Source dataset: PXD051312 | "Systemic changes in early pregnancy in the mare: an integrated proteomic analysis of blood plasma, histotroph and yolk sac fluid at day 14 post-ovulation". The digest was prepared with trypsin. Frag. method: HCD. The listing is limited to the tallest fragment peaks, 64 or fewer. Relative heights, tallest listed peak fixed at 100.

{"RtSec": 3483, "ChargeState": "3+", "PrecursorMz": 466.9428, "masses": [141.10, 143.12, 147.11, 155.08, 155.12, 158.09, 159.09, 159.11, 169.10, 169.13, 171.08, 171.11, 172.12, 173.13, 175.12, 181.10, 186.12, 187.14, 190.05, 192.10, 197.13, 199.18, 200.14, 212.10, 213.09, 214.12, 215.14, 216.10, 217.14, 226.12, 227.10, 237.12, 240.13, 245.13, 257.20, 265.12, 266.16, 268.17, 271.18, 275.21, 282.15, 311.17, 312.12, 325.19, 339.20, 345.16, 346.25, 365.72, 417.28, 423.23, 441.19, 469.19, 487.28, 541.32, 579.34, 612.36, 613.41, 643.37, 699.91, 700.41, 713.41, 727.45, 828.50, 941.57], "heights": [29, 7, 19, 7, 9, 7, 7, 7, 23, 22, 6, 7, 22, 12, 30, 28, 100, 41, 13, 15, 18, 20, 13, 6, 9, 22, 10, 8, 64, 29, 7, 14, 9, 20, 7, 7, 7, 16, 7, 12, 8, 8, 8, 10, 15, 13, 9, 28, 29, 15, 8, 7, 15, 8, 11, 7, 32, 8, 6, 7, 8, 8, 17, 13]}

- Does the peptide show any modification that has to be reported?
  No, none.

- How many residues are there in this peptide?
  13 residues.

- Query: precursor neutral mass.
  1397.807 Da, i.e. (m/z − 1.00728) × 3.

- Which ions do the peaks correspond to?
  147.11 y1
275.21 y2
346.25 y3
417.28 y4
613.41 y6
727.45 y7
828.50 y8
941.57 y9
214.12 b2
345.16 b3
257.20 y2-H2O
186.12 a2
699.91 p(2+)
268.17 int PVA
271.18 int AAK
311.17 int NPV
339.20 int PVAA
700.41 p(2+) isotope

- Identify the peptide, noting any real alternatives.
  NVMILTNPVAAKK
Est. probability: 99%
Alternative assignments: n/a

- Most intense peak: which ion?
  The peak at m/z 186.12 is a2: the first 2 residues (NV), charge 1+, minus CO.

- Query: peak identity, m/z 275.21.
  What appears at m/z 275.21 is y2, namely the last 2 residues (KK), charge 1+.

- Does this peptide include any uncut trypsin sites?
  Number missed: 1, directly after K12.

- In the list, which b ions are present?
  b2 and b3.